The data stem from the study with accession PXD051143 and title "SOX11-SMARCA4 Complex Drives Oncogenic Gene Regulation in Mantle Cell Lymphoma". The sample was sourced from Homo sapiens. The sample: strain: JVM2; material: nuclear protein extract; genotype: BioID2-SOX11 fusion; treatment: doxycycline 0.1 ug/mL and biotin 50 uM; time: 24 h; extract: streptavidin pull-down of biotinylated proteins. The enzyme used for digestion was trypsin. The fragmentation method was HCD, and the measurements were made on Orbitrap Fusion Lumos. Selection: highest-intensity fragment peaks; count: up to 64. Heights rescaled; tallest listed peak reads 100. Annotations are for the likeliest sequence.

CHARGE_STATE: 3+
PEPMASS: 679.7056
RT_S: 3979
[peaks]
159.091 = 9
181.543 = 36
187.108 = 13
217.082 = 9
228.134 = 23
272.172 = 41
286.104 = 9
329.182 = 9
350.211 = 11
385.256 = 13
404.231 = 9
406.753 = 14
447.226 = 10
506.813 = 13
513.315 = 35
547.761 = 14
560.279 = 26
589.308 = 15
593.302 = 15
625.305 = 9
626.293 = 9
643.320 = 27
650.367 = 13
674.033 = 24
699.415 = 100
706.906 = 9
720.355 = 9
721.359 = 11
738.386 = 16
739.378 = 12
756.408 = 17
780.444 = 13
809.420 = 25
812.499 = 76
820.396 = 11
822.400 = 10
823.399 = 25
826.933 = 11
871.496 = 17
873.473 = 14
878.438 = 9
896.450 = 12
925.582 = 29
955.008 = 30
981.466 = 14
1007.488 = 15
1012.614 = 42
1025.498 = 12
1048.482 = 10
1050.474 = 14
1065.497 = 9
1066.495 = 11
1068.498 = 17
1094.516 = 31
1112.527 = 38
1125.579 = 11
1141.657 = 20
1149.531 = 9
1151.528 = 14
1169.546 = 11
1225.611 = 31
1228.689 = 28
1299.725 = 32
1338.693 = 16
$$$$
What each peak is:
* 272.17 = y2 +PR
* 385.26 = y3 +I
* 513.32 = y4 +Q
* 699.42 = y5 +K(+58.01)
* 350.21 = y5(2+)
* 812.50 = y6 +I
* 406.75 = y6(2+)
* 925.58 = y7 +L
* 1012.61 = y8 +S
* 506.81 = y8(2+)
* 1141.66 = y9 +E
* 1228.69 = y10 +S
* 1299.73 = y11 +A
* 650.37 = y11(2+)
* 706.91 = y12(2+) +L
* 780.44 = y13(2+) +F
* 873.47 = y15(2+) +DA
* 955.01 = y16(2+) +Y
* 738.39 = b6
* 809.42 = b7 +A
* 896.45 = b8 +S
* 1025.50 = b9 +E
* 1112.53 = b10 +S
* 1225.61 = b11 +L
* 1338.69 = b12 +I
* 826.93 = b14(2+) +K(+58.01)Q
* 721.36 = b6-NH3
* 878.44 = b8-H2O
* 1007.49 = b9-H2O
* 1094.52 = b10-H2O
* 547.76 = b10-H2O(2+)
* 674.03 = precursor-NH3(3+)
* 217.08 = int SE
* 447.23 = int DAFL
Proposed peptides:
- KYDAFLASESLIK(+58.01)QIPR, 0.75
Observed mass: 2036.095 Da